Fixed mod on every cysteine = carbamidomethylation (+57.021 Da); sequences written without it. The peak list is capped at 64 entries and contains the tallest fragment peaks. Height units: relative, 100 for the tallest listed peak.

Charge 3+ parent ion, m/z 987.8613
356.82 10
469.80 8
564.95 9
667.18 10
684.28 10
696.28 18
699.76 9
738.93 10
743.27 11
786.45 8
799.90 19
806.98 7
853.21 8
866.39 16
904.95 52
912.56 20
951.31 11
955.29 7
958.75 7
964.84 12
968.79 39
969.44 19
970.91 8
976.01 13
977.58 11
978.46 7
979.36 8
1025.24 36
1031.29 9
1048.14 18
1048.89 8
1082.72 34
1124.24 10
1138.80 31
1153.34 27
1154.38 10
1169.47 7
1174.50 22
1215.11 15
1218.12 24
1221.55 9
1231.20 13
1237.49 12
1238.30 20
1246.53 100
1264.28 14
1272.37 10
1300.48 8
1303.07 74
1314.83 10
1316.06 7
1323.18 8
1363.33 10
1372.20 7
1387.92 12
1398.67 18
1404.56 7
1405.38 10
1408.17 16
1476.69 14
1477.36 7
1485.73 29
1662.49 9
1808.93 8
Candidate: VSGILGSALNIKPIISCNEEGIYDTVAK
ID confidence: 99%
Theoretical neutral mass: 2960.5529 Da
Backbone bonds with an ion: 17 of 27
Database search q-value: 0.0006
Protein: DegV family protein with EDD domain (C8U37_12034, A0A2T5IDA6)
Position in protein: 178-205
Species: Trichococcus patagoniensis
Residues the ladder does not order: V1-I4, P13-I14, C17-E20, G21-I22, D24-T25, V26-A27
Annotated peaks: 696.28 = y6; 866.39 = y8; 1398.67 = y12; 699.76 = y12^2; 1485.73 = y13; 743.27 = y13^2; 799.90 = y14^2; 1808.93 = y16; 904.95 = y16^2; 968.79 = y17^2; 684.28 = y18^3; 1082.72 = y19^2; 1138.80 = y20^2; 1174.50 = y21^2; 1218.12 = y22^2; 1246.53 = y23^2; 1303.07 = y24^2; 912.56 = b10; 1476.69 = b15; 738.93 = b15^2; 1048.89 = b20^2; 1215.11 = b23^2; 1323.18 = b25^2; 1408.17 = b27^2; 1221.55 = y11-NH3; 667.18 = b8-H2O; 1025.24 = y18^2 or b11

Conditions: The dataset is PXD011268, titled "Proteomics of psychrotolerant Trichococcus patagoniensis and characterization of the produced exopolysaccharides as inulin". The biological source of the sample is Trichococcus patagoniensis. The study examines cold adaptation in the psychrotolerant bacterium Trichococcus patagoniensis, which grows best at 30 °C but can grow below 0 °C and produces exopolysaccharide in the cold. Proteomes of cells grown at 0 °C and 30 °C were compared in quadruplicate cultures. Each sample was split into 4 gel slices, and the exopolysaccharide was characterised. Experimental condition: strain: DSM 18806T; material: cells; treatment: growth at 0 °C; extract: French press lysate, in-gel tryptic digest; fraction: gel slice d. Protein digestion was performed with trypsin. Spectra were recorded on LTQ Orbitrap using CID fragmentation. Expect fragment mass errors of up to 0.5 m/z.